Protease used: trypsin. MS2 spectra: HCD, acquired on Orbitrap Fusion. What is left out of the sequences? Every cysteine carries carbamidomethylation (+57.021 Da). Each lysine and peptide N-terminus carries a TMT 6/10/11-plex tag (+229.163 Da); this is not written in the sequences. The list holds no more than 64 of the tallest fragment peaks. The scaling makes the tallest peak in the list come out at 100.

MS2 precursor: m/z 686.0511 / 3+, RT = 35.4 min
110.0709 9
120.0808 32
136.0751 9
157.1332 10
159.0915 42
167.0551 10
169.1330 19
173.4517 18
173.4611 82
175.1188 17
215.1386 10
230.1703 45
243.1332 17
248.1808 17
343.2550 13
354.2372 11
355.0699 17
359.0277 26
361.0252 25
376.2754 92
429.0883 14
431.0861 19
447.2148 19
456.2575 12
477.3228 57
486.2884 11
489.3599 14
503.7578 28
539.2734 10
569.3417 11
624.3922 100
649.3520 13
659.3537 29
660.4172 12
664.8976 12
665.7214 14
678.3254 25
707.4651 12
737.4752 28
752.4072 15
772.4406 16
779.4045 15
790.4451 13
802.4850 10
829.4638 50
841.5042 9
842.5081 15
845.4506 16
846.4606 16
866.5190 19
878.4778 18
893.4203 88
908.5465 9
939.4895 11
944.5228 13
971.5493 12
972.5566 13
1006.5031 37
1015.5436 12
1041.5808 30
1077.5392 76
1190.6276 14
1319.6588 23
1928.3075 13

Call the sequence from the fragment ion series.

The 3+ precursor at m/z 686.0511 corresponds to a neutral mass of 2055.131 Da.

y series, C-terminal residue first, counted from water plus a proton (19.018):
y1 376.2754: +357.2576 = K(+229.16)
y2 477.3228: +101.0474 = T
y3 624.3922: +147.0694 = F
y4 737.4752: +113.0830 = L/I
y5 866.5190: +129.0438 = E
From: last y ion; to: whole peptide (MH+); difference: 1189.62 = a stretch that the mass alone does not identify

Stepping through the b ions from the N-terminus, beginning from a proton (1.007):
b2 486.2884: +485.2811 = possibly Q + Q, after taking off the terminal +229.16
b3 649.3520: +163.0636 = Y
b5 893.4203: +244.0683 = tentatively D + E, or M(+15.99) + P, order unknown
b6 1006.5031: +113.0828 = L/I
b7 1077.5392: +71.0361 = A
b8 1190.6276: +113.0884 = L/I
b9 1319.6588: +129.0312 = E

Together the steps give [485.2811 Da]Y[244.0683 Da]LALELFTK, with each open stretch written as its mass. Read L as L or I.

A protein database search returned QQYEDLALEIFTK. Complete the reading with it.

485.2811: [TMT6plex]-QQ, 485.280 by calculation
244.0683: ED, 244.070 by calculation
Calculated mass 2055.129 Da; observed 2055.131 Da.

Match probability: 0.99
Assignments: 120.0808 -> immonium F | 136.0751 -> immonium Y | 230.1703 -> tag ion | 376.2754 -> y(1) | 477.3228 -> y(2) | 486.2884 -> b(2) | 624.3922 -> y(3) | 649.3520 -> b(3) | 737.4752 -> y(4) | 866.5190 -> y(5) | 893.4203 -> b(5) | 1006.5031 -> b(6) | 1077.5392 -> b(7) | 1190.6276 -> b(8) | 1319.6588 -> b(9)